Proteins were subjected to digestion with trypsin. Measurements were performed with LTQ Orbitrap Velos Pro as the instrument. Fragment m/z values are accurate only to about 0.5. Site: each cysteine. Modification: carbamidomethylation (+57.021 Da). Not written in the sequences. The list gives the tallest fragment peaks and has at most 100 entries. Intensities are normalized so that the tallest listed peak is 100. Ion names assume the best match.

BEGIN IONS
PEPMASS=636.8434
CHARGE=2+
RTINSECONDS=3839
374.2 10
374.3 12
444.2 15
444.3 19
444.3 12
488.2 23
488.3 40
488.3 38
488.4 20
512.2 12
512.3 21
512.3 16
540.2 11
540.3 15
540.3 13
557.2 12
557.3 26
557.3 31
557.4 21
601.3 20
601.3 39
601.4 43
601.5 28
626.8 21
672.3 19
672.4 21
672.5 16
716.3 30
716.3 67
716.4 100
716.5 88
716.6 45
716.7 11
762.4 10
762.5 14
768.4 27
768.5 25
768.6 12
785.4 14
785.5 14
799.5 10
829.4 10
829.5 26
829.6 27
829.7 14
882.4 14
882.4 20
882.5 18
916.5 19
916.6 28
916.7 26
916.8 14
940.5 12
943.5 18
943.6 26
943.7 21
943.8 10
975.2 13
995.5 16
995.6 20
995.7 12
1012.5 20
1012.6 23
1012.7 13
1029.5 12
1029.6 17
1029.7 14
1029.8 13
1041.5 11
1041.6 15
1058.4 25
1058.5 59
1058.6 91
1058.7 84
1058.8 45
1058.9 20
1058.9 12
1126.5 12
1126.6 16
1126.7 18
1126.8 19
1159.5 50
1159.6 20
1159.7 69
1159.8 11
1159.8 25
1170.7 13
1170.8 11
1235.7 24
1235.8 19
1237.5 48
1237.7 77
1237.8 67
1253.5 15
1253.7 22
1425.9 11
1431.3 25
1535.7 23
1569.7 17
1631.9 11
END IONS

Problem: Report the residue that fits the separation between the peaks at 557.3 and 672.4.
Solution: That is a gap of 115.1, so it matches aspartate (D) (residue mass 115.0).

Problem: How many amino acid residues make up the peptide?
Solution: The peptide has 11 residues.

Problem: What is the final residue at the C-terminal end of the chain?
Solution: It is lysine (K).

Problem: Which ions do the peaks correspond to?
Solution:
374.3	y3
444.3	b4
488.3	y4
540.3	b5-NH3
557.3	b5
601.4	y5
672.4	b6
716.4	y6
768.4	b7-NH3
785.4	b7
829.6	y7
882.4	b8-NH3
943.6	y8
995.6	b9-NH3
1012.6	b9
1041.6	y9-NH3
1058.6	y9
1126.8	b10
1159.7	y10

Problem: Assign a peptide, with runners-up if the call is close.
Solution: ITDNLDLNLNK (very high)

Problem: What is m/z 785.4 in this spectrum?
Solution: What appears at m/z 785.4 is b7, namely the first 7 residues (ITDNLDL), charge 1+.